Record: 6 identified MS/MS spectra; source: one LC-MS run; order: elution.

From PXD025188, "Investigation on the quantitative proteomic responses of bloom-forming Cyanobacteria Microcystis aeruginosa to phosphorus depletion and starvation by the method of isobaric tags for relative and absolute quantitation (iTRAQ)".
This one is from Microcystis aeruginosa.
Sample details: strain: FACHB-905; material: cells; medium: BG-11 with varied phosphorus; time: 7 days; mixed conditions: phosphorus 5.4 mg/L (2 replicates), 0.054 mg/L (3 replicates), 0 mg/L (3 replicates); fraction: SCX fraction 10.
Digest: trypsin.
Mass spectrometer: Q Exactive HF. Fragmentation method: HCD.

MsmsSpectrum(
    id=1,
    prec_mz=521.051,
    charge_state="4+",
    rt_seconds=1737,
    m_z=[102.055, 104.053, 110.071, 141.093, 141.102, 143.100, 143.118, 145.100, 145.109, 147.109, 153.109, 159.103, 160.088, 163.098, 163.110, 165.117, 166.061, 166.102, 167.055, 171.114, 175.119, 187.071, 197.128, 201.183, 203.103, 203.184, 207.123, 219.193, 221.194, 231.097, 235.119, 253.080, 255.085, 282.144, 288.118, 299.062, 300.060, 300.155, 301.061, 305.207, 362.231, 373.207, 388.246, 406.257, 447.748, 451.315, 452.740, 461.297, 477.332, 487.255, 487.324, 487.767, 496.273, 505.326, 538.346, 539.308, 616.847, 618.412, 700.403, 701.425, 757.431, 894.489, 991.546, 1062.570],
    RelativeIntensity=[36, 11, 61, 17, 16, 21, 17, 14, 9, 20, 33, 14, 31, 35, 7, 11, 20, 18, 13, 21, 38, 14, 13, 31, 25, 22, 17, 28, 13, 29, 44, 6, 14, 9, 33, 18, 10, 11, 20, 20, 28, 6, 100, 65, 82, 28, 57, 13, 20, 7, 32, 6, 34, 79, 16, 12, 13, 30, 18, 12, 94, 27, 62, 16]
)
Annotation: 175.119 y1 +R; 700.403 y6; 757.431 y7 +G; 894.489 y8 +H; 447.748 y8++; 991.546 y9 +P; 496.273 y9++; 1062.570 y10 +A; 616.847 y12++ +GI; 406.257 b1 +(itraq8)-T; 505.326 b2 +V; 618.412 b3 +L; 487.767 y9-NH3++; 487.324 b2-H2O; 477.332 a2; 282.144 internal-EGI-H2O; 288.118 internal-TEG; 300.155 internal-EGI; 102.055 Imm-E; 110.071 Imm-H
Candidate sequences:
1. (itraq8)-TVLTEGIAPHGGQLINR at M+1 (very strong)

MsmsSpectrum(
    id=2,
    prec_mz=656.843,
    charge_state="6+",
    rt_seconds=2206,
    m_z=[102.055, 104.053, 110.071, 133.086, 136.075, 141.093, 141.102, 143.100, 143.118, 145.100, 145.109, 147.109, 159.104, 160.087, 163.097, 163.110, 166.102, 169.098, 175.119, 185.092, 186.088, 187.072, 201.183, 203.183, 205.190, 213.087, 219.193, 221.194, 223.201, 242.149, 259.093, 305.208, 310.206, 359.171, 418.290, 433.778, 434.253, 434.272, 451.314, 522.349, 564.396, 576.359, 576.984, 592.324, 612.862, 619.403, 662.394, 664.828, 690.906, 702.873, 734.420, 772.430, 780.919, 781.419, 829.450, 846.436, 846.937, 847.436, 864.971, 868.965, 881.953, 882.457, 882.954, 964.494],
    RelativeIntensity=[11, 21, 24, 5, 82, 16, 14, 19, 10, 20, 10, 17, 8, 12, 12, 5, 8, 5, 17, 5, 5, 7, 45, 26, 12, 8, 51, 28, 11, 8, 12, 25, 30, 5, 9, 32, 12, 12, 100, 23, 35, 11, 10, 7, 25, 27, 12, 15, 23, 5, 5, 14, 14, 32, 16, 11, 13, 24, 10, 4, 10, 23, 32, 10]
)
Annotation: 451.314 y1 +K(itraq8); 522.349 y2 +A; 619.403 y3 +P; 310.206 y3++; 734.420 y4 +D; 434.253 b1 +(itraq8)-E; 433.778 b2++ +K(itraq8); 612.862 b5++ +PFN; 662.394 b6++ +V; 690.906 b7++ +G; 772.430 b8++ +Y; 829.450 b9++ +N; 864.971 b10++ +A; 242.149 internal-AGI; 359.171 internal-PFN; 102.055 Imm-E; 104.053 Imm-M; 136.075 Imm-Y; 305.208 cleaved tag
Candidate sequences:
1. (itraq8)-EK(itraq8)PFNVGYNAATGEFSDM(ox)FEAGIVDPAK(itraq8) at M+3 (strong)

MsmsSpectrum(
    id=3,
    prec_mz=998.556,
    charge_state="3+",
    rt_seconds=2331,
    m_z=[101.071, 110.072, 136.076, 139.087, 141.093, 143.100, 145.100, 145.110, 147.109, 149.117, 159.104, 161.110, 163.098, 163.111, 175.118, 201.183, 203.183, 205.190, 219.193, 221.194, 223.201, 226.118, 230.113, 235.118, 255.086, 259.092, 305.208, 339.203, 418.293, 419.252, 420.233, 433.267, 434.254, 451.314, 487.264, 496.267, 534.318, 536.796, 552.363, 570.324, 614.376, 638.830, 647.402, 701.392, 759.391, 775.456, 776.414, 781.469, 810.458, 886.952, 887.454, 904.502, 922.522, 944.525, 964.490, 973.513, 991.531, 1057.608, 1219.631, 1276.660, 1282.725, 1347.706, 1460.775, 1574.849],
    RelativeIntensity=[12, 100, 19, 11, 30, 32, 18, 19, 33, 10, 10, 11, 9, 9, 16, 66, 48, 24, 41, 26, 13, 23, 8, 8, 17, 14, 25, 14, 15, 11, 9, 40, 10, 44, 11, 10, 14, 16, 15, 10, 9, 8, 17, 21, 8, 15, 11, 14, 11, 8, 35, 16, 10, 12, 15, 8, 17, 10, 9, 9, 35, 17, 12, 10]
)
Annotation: 451.314 y1 +K(itraq8); 552.363 y2 +T; 781.469 y4 +TQ; 944.525 y5 +Y; 1057.608 y6 +L; 1282.725 y8 +PQ; 433.267 b1 +(itraq8)-Q; 534.318 b2 +T; 647.402 b3 +L; 775.456 b4 +Q; 904.502 b5 +E; 991.531 b6 +S; 1219.631 b8 +VE; 1276.660 b9 +G; 1347.706 b10 +A; 1460.775 b11 +L; 701.392 y9-H2O++; 973.513 b6-H2O; 339.203 internal-PQL; 101.071 Imm-Q; 110.072 Imm-H; 136.076 Imm-Y; 305.208 cleaved tag
Candidate sequences:
1. (itraq8)-QTLQESVEGALLHPQLYTQTK(itraq8) at M+1 (very strong)

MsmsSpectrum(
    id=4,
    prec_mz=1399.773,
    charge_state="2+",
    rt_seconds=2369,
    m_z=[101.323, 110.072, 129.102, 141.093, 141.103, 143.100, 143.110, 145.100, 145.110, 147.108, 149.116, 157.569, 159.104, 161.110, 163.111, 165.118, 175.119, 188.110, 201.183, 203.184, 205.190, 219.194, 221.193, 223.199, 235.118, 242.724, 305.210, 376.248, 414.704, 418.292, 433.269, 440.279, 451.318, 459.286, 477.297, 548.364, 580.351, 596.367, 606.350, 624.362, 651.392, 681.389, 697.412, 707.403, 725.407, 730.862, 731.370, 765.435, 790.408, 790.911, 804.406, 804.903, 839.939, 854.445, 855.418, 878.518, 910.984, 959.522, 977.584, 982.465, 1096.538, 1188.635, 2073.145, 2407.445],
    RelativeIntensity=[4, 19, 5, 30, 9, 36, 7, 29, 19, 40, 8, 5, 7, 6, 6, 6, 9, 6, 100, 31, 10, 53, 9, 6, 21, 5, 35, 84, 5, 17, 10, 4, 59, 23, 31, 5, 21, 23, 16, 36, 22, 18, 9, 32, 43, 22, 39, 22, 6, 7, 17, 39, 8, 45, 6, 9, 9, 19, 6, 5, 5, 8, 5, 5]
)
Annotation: 451.318 y1 +K(itraq8); 580.351 y2 +E; 651.392 y3 +A; 765.435 y4 +N; 878.518 y5 +I; 977.584 y6 +V; 376.248 b1 +(itraq8)-A; 477.297 b2 +T; 624.362 b3 +F; 725.407 b4 +T; 959.522 b6 +PH; 730.862 b11++; 804.406 b12++ +F; 854.445 y13-NH3++; 910.984 y14-NH3++; 459.286 b2-H2O; 606.350 b3-H2O; 707.403 b4-H2O; 596.367 a3; 697.412 a4; 235.118 internal-PH; 110.072 Imm-H; 305.210 cleaved tag; 731.370 b11++ iso1; 804.903 b12++ iso1
Candidate sequences:
1. (itraq8)-ATFTPHLDTGDFVIVINAEK(itraq8) at M+2 (very strong)

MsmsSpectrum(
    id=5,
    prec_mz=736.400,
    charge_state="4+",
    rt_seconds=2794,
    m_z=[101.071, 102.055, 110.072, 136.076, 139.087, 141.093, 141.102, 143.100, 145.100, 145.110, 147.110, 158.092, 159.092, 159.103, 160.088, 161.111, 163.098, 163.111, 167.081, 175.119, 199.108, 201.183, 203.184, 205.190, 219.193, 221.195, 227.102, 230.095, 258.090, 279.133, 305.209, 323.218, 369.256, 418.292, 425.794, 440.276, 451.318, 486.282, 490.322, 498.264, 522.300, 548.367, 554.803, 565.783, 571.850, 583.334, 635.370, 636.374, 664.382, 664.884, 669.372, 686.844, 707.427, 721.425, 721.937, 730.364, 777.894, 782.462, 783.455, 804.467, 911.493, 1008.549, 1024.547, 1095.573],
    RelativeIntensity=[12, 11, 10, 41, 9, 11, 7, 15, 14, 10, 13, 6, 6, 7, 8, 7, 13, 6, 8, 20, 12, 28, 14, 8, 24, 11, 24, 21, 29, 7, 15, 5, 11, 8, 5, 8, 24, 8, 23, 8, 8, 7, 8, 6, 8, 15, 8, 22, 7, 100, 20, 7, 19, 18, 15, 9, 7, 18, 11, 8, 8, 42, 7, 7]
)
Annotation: 175.119 y1 +R; 522.300 y4 +AYL; 669.372 y5 +F; 782.462 y6 +L; 911.493 y7 +E; 1008.549 y8 +P; 1095.573 y9 +S; 369.256 b1++ +(itraq8)-K(itraq8); 425.794 b2++ +L; 490.322 b3++ +E; 571.850 b4++ +Y; 636.374 b5++ +E; 664.884 b6++ +G; 721.425 b7++ +I; 158.092 y1-NH3; 102.055 Imm-E; 136.076 Imm-Y; 305.209 cleaved tag
Candidate sequences:
1. (itraq8)-K(itraq8)LEYEGIPC(cam)FSPELFAYLR at M+2 (very strong)

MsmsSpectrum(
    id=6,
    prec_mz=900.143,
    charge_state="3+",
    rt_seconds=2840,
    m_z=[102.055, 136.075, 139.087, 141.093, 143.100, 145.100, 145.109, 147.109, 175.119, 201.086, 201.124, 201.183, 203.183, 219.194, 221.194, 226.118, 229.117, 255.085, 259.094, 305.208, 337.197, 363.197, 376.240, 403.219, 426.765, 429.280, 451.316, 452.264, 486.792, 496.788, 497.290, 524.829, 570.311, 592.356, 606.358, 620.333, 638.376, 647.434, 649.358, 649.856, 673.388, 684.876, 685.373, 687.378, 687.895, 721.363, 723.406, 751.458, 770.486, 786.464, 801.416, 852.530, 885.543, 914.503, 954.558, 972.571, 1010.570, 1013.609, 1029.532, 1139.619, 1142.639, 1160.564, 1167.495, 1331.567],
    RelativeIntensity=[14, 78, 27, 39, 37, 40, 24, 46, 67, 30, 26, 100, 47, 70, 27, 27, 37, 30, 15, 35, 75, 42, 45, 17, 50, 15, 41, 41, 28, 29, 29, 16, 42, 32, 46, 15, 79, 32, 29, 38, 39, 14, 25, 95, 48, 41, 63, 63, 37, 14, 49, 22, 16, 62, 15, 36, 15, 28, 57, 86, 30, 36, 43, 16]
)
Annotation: 175.119 y1 +R; 363.197 y3 +TS; 687.378 y7; 801.416 y8 +N; 914.503 y9 +I; 1029.532 y10 +D; 1160.564 y11 +M; 638.376 b3 +(itraq8)-GYL; 751.458 b4 +I; 1010.570 b7 +TSA; 1139.619 b8 +E; 721.363 y14-H2O++; 226.118 internal-PGA; 102.055 Imm-E; 136.075 Imm-Y
Candidate sequences:
1. (itraq8)-GYLITSAEVADLMDINPGAVTSR at M+1 (very strong)